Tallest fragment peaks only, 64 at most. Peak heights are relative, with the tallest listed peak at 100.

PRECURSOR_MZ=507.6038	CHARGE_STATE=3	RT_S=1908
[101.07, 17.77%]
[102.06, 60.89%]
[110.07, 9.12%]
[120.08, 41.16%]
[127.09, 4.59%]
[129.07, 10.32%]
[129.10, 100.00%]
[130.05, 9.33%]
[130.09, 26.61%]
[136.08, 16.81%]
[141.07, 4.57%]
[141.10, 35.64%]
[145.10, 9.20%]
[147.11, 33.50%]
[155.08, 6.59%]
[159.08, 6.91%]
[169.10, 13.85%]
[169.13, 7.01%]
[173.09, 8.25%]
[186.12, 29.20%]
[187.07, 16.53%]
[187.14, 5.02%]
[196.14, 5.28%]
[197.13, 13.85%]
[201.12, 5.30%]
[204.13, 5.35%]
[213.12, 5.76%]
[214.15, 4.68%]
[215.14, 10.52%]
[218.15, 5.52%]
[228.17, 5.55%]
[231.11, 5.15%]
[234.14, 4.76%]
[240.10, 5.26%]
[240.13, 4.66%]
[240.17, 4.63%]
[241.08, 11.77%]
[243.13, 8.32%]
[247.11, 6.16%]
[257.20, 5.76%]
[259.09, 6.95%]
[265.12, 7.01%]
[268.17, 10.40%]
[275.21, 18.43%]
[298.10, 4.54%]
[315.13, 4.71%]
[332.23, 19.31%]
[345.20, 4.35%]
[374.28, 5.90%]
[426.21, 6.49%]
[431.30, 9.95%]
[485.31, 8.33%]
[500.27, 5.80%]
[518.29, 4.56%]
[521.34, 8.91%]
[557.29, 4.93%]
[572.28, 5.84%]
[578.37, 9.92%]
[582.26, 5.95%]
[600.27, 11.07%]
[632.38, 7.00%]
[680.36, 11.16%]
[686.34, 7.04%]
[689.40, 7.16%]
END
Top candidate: K[Carbamidomethyl]LEEEGEQFVKK, probability 45% / [Carbamidomethyl]-KLEEEGEQFVKK, probability 40%
The site of the modification is ambiguous.
Protein match: Sterol carrier protein 2 (Scp2, P32020)
Species: Mus musculus
Observed mass: 1519.790 Da
Marked peaks under the best match: 101.07 (imm(Q)), 102.06 (imm(E)), 120.08 (imm(F)), 129.10 (y1-H2O), 130.09 (y1-NH3), 141.10 (b2-H2O^2), 147.11 (y1), 257.20 (y2-H2O), 275.21 (y2), 315.13 (internal-GEQ), 374.28 (y3), 521.34 (y4), 557.29 (b4), 632.38 (y5-NH3), 686.34 (b5)

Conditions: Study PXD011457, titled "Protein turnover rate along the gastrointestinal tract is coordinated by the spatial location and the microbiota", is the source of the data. This sample is of Mus musculus origin. Protease used: trypsin. Fragmentation by HCD.